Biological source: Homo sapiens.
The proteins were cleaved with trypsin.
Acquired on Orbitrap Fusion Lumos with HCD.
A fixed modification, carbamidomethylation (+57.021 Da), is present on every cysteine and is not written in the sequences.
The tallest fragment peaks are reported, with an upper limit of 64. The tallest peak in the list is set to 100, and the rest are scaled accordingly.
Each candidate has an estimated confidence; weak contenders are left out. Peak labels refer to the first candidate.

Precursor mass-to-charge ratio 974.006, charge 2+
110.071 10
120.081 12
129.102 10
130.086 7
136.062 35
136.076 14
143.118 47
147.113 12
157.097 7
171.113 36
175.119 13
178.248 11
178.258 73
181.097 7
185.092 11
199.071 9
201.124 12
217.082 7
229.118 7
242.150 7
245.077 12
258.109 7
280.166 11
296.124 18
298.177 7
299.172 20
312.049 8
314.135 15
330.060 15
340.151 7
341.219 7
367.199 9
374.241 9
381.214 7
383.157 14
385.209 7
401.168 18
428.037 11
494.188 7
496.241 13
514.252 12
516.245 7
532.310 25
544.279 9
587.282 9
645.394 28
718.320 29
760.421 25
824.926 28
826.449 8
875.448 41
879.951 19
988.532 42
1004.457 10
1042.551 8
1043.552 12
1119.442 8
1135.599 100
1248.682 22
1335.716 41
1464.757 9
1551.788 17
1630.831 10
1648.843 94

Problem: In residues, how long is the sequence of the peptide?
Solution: 18 amino acid residues.

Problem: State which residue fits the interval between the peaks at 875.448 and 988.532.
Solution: With a residue mass of 113.084, leucine or isoleucine (L/I) matches the gap of 113.084.

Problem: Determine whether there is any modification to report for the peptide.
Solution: No.

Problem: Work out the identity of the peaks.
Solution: y(1) +K = 147.113, y(3) +NL = 374.241, y(5) +GT = 532.310, y(6) +L = 645.394, y(7) +D = 760.421, y(8) +D = 875.448, y(9) +L = 988.532, y(10) +F = 1135.599, y(11) +I = 1248.682, y(12) +S = 1335.716, y(13) +E = 1464.757, y(14) +S = 1551.788, y(15) +P = 1648.843, y(15)^2 = 824.926, b(2) +GL = 171.113, b(3) +Q = 299.172, y(1)-H2O = 129.102, y(1)-NH3 = 130.086, y(15)-H2O = 1630.831, y(16)-H2O^2 = 879.951, a(2) = 143.118, int. PS-CO = 157.097, int. PS = 185.092, int. SE-H2O = 199.071, int. SI = 201.124, int. SE = 217.082, int. LD = 229.118, int. LQ = 242.150, int. PSE-H2O = 296.124, int. PSE = 314.135, int. PSES = 401.168, int. PSESI = 514.252, imm. F = 120.081

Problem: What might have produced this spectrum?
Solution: GLQPSESIFLDDLGTNLK
Match confidence: 0.99

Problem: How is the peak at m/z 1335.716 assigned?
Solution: That's y(12) at m/z 1335.716, in other words the last 12 residues (SIFLDDLGTNLK), charge 1+.

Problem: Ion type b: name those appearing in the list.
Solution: b2 and b3.

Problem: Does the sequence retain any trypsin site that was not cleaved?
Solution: None present.

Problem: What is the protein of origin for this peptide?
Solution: Acyl-CoA dehydrogenase family member 10 (ACAD10, Q6JQN1), residues 202 to 219.